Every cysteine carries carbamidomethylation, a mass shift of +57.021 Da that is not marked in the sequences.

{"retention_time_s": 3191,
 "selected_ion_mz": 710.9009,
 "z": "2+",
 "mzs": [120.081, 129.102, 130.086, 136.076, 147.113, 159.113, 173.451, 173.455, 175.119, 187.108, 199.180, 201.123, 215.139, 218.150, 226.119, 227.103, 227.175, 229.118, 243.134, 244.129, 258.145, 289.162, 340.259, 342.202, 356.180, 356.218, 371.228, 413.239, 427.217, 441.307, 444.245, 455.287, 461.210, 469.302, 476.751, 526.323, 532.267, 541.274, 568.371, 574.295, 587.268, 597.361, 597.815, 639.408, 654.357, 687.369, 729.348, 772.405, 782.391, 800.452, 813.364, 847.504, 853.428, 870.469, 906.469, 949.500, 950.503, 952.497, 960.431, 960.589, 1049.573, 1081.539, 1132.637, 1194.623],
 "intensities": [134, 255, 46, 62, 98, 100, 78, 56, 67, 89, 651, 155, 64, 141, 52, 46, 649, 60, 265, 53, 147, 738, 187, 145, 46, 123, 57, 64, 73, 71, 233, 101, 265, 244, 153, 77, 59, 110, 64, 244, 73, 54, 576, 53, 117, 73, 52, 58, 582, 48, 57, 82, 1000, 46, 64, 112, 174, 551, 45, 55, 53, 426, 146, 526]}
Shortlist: {"LILEVAAHLGDNR": 0.99}
Formula: C62H105N19O19
Monoisotopic mass: 1419.7834 Da
Share of listed intensity explained: 77%
What each peak is:
y(1): 175.119
a(2): 199.180
internal-EV-CO: 201.123
internal-LE-CO: 215.139
b(2): 227.175
internal-EV: 229.118
internal-LE: 243.134
y(2): 289.162
b(3): 340.259
internal-LEV: 342.202
y(6)^2+: 356.180
internal-ILE: 356.218
internal-LEVA: 413.239
y(8)^2+: 427.217
a(4): 441.307
internal-ILEV: 455.287
y(4): 461.210
b(4): 469.302
y(9)^2+: 476.751
y(10)-H2O^2+: 532.267
y(10)^2+: 541.274
b(5): 568.371
y(5): 574.295
y(11)^2+: 597.815
b(6): 639.408
y(12)^2+: 654.357
y(7): 782.391
b(8): 847.504
y(8): 853.428
y(9): 952.497
b(9): 960.589
y(10): 1081.539
b(11): 1132.637
y(11): 1194.623

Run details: Species in the dataset: Sulfurospirillum multivorans and Sulfurospirillum cavolei NBRC 109482. Sample conditions: material: cells; extract: crude extract, short SDS gel cleanup. Digested with trypsin. For these measurements the instrument was Orbitrap Fusion and fragmentation was done by HCD.